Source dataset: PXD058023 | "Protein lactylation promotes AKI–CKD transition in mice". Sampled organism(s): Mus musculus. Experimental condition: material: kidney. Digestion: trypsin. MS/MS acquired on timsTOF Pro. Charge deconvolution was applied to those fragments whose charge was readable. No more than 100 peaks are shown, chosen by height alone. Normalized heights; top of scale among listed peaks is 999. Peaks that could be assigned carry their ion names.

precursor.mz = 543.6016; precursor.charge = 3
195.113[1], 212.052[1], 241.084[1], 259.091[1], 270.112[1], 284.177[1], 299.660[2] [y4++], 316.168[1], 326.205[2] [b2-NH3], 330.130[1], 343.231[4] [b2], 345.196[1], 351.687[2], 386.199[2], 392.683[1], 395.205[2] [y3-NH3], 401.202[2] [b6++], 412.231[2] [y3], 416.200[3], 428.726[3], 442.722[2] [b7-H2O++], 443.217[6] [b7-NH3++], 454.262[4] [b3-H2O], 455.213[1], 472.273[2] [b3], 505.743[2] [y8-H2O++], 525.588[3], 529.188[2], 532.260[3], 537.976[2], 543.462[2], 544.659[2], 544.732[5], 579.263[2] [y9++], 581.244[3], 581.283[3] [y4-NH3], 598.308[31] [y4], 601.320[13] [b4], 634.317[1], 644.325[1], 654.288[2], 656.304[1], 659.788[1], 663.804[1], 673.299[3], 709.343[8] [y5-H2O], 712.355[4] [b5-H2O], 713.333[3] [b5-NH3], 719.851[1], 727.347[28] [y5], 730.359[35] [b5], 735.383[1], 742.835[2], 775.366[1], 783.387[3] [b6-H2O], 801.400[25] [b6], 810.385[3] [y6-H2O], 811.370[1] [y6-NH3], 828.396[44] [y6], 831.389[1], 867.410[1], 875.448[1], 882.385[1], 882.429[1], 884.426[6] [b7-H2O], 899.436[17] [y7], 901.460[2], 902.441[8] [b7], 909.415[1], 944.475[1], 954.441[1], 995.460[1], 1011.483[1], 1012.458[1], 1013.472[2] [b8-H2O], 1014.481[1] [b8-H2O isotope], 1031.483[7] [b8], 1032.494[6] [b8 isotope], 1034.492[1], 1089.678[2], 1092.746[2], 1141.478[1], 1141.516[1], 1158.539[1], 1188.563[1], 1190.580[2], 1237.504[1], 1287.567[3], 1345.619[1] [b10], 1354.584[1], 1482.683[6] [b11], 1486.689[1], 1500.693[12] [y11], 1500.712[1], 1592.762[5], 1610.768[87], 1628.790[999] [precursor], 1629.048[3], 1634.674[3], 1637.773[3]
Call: KK(hib)EEEATEWQHK [65%] / K(hib)KEEEATEWQHK [20%]
Positional isomers that this scan does not fully resolve.
Protein: Radixin (Rdx, P26043)
Protein's organism: Mus musculus
Precursor neutral mass: 1627.783 Da